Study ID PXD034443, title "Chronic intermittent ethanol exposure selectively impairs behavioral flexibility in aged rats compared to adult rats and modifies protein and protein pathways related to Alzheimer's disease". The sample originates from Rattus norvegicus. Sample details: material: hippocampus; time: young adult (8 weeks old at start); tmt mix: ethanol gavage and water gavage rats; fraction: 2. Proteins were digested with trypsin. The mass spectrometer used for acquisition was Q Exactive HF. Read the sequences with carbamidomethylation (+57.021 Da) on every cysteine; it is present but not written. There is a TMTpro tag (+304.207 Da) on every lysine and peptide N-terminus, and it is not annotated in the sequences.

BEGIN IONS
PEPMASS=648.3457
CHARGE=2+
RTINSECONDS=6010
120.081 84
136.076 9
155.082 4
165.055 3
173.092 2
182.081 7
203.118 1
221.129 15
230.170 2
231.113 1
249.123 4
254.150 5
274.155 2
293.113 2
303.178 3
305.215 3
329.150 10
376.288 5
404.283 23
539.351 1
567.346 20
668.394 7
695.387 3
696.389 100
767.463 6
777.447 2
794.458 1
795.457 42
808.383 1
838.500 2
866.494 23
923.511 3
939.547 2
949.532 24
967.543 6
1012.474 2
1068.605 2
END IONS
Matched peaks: imm(F) (120.081), imm(Y) (136.076), internal-AT-H2O (155.082), internal-AT (173.092), y1+ (182.081), internal-TF-CO (221.129), internal-TF-H2O (231.113), internal-TF (249.123), internal-YE (293.113), whole tag (305.215), y2+ (329.150), a1+ (376.288), b1+ (404.283), a2+ (539.351), b2+ (567.346), a3+ (668.394), b3+ (696.389), a4+ (767.463), b4-H2O+ (777.447), b4+ (795.457), a5+ (838.500), b5+ (866.494), a6+ (939.547), b6-H2O+ (949.532), b6+ (967.543)
Shortlist:
  VYEVATFY [very strong]
Molecular formula: C57[13C]7H91N9[15N]2O17 | Calculated monoisotopic mass: 1294.6770 Da | Explained intensity: 94% | Cleavages seen: 7 of 7 | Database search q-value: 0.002 | From protein: NADH dehydrogenase [ubiquinone] flavoprotein 2, mitochondrial (Ndufv2, P19234) | Position in protein: 111-118 | Termini: one end was not made by the enzyme